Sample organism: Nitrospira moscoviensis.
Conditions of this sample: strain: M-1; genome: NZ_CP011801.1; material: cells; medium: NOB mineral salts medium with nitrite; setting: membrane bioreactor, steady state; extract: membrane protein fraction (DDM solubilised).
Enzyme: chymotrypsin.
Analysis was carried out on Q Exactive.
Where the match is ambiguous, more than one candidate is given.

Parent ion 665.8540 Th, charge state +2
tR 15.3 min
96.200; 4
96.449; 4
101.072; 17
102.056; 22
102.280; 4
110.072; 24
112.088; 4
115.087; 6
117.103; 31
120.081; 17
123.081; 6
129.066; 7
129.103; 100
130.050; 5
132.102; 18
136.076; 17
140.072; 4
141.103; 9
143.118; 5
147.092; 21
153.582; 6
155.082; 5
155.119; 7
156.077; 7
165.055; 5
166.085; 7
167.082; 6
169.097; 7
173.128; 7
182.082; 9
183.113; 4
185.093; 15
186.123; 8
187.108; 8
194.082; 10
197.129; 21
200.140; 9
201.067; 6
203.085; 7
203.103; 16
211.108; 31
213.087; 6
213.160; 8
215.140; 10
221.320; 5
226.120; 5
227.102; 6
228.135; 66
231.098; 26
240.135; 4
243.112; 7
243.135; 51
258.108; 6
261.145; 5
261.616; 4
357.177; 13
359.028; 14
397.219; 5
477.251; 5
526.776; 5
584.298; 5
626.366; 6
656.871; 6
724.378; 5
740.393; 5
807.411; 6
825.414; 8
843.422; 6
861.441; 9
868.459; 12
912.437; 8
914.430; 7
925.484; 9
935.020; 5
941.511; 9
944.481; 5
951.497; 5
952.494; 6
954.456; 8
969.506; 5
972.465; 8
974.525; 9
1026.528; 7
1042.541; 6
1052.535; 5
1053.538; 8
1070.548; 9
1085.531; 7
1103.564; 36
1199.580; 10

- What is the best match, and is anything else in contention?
  VQEIRNQTTEL - 99%

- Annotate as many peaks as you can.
  101.072 = imm(Q), 102.056 = imm(E), 112.088 = imm(R-NH3), 132.102 = y1, 200.140 = a2, 211.108 = b2-NH3, 228.135 = b2, 243.135 = y2-H2O, 261.145 = y2, 357.177 = b3, 526.776 = b9-H2O 2+, 626.366 = b5, 740.393 = b6, 843.422 = y7-H2O, 861.441 = y7, 868.459 = b7, 941.511 = a8, 951.497 = b8-H2O, 952.494 = b8-NH3, 969.506 = b8, 974.525 = y8, 1052.535 = b9-H2O, 1053.538 = b9-NH3, 1070.548 = b9, 1103.564 = y9, 1199.580 = b10

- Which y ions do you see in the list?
  y1, y2, y7, y8 and y9.